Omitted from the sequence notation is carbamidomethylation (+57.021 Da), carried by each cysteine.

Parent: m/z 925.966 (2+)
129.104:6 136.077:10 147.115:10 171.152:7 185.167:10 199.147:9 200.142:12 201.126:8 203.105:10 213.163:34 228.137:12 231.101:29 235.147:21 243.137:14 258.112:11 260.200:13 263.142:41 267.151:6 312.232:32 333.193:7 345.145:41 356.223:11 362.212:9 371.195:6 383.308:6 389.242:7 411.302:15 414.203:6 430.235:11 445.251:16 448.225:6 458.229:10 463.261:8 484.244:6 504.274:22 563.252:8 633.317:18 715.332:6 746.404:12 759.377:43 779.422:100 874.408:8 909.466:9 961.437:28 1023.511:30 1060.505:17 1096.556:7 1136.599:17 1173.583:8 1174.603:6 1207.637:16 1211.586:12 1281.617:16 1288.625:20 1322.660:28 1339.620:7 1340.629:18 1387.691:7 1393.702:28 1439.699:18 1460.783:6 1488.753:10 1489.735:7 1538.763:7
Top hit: TENLADAINYIEN(+0.98)ELK
Reliability: 99%
Next best: none found
Calculated mass: 1849.8945 Da
Share of listed intensity explained: 36%
Cleavages seen: 14 of 15
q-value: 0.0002
Protein's organism: Carnobacterium divergens
Neutral mass: 1849.917 Da
Order taken from the database: T1-E2
Fragment matches: 345.15 (b3+); 1023.51 (y8+); 231.10 (b2+); 1322.66 (y11+); 1393.70 (y12+); 504.27 (y4+); 633.32 (y5+); 1136.60 (y9+); 1207.64 (y10+); 260.20 (y2+); 746.40 (y6+); 430.24 (a4+); 258.11 (internal ADA); 458.23 (b4+); 147.12 (y1+); 203.11 (a2+); 136.08 (Y immonium); 909.47 (y7+); 389.24 (y3+); 715.33 (b7+); 414.20 (internal NLAD); 129.10 (y1-H2O+); 371.20 (internal LADA)

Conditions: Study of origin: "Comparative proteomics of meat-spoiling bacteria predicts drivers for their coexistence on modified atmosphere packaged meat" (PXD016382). Sample conditions: material: bacterial cells; medium: meat simulation medium; time: exponential growth phase. Proteins were digested with trypsin. The instrument was Q Exactive HF-X, and the fragmentation method was HCD.